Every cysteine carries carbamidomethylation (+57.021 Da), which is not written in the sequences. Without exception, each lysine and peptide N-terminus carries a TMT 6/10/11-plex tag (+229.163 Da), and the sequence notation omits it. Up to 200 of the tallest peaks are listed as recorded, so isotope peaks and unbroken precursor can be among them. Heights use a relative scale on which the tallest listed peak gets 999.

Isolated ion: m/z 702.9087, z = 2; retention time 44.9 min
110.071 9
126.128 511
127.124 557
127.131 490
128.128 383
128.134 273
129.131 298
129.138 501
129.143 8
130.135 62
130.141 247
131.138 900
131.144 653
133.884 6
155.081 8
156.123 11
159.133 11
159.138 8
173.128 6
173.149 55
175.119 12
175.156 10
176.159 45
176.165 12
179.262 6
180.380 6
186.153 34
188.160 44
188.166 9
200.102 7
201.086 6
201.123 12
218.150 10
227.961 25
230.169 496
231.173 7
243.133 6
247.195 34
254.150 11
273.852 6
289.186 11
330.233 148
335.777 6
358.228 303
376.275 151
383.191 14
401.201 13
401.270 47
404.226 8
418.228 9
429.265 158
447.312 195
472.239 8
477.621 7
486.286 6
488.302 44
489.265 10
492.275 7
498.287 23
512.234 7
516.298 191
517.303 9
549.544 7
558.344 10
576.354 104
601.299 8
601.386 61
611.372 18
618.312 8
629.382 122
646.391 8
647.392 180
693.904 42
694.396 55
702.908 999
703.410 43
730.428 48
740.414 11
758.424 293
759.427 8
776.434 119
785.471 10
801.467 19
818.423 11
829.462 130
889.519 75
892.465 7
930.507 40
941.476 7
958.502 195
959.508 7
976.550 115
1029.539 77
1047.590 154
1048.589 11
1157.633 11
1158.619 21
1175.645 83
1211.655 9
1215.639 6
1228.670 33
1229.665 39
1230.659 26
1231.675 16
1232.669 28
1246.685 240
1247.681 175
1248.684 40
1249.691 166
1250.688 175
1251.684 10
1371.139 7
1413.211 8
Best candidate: QASLEAEAK, firm
Mods: only the fixed ones | Monoisotopic mass: 1403.8026 Da | Matched intensity: 86%
Marked peaks: 126.128 is reporter | 127.124 is reporter | 127.131 is reporter | 128.128 is reporter | 128.134 is reporter | 129.131 is reporter | 129.138 is reporter | 129.143 is reporter | 130.135 is reporter | 130.141 is reporter | 131.138 is reporter | 131.144 is reporter | 173.128 is internal SL-28 | 201.086 is internal EA | 201.123 is internal SL | 230.169 is whole tag | 231.173 is whole tag isotope | 243.133 is internal LE | 330.233 is a1 | 358.228 is b1 | 376.275 is y1 | 401.201 is internal ASLE | 401.270 is a2 | 429.265 is b2 | 447.312 is y2 | 488.302 is a3 | 498.287 is b3-18 | 516.298 is b3 | 517.303 is b3 isotope | 558.344 is y3-18 | 576.354 is y3 | 601.386 is a4 | 611.372 is b4-18 | 629.382 is b4 | 647.392 is y4 | 693.904 is precursor-18^2 | 694.396 is precursor-17^2 | 702.908 is precursor^2 | 703.410 is precursor^2 isotope | 730.428 is a5 | 740.414 is b5-18 | 758.424 is b5 | 759.427 is b5 isotope | 776.434 is y5 | 801.467 is a6 | 829.462 is b6 | 889.519 is y6 | 930.507 is a7 | 941.476 is b7-17 | 958.502 is b7 | 959.508 is b7 isotope | 976.550 is y7 | 1029.539 is b8 | 1047.590 is y8 | 1048.589 is y8 isotope

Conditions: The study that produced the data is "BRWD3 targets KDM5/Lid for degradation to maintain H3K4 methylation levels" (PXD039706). Source species: Drosophila melanogaster. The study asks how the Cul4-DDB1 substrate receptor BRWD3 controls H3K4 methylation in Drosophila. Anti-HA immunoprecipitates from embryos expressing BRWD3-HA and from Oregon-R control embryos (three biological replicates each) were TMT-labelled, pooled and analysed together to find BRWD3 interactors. Conditions of this sample: material: embryos; time: 18-24 h after egg laying; extract: anti-HA immunoprecipitation; mixed conditions: BRWD3-HA IP and Oregon-R control IP, 3 replicates each. Protease: trypsin. Acquisition details: instrument Orbitrap Fusion, fragmentation HCD.